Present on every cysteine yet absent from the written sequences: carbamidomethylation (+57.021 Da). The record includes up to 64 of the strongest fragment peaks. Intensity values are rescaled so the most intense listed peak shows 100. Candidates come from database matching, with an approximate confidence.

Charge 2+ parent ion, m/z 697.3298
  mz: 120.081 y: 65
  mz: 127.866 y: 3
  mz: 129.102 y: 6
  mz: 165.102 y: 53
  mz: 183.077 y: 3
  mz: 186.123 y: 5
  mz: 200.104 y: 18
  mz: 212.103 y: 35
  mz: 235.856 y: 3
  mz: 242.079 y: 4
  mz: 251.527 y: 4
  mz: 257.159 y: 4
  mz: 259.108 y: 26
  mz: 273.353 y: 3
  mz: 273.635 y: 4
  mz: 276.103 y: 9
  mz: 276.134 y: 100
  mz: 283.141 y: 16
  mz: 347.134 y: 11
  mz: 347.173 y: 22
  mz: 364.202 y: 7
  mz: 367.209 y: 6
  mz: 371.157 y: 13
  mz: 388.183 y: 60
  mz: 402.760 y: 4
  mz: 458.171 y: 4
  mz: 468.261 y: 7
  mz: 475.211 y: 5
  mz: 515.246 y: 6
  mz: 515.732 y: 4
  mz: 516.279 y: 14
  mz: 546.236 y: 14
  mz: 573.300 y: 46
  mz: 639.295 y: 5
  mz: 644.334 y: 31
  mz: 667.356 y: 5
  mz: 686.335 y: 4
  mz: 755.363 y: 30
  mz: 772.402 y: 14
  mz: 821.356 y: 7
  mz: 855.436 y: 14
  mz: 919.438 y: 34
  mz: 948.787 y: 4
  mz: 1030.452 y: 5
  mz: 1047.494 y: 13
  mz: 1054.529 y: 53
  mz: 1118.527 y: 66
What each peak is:
  120.081 F immonium
  186.123 internal GK
  200.104 internal QA
  212.103 internal PN
  259.108 b2-NH3
  276.103 internal QM[+15.9949]
  276.134 b2
  283.141 internal PNA
  347.173 b3
  371.157 y4-NH3
  388.183 y4
  515.246 y10-H2O^2
  515.732 y10-NH3^2
  516.279 y5
  573.300 y6
  644.334 y7
  755.363 y8-NH3
  772.402 y8
  821.356 b7
  855.436 y9-CH4SO
  919.438 y9
  1030.452 y10-NH3
  1047.494 y10
  1054.529 y11-CH4SO
  1118.527 y11
Interpretation: FQAQM[+15.9949]QAGKPNAS
Posterior probability: 99%
Alternative assignments: none in contention
Calculated monoisotopic mass: 1392.6456 Da
Share of listed intensity explained: 81%
Bond coverage: 8 of 12
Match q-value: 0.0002
Source protein: Prefoldin subunit 5-like (LOC113507712, A0A7E5X235)
Protein's organism: Trichoplusia ni
Precursor neutral mass: 1392.645 Da
Stretches of unproven order: F1-Q2, P10-S13

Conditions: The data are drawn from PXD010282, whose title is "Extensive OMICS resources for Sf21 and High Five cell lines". The study's record names Spodoptera frugiperda and Trichoplusia ni. Experimental condition: strain: High Five; material: cells; extract: tryptic peptides, high pH reversed-phase prefractionated; method: MaxQuant Andromeda peak list, HCD FTMS. Cleavage enzyme: trypsin. Note that fragments of known charge are reported as if singly charged.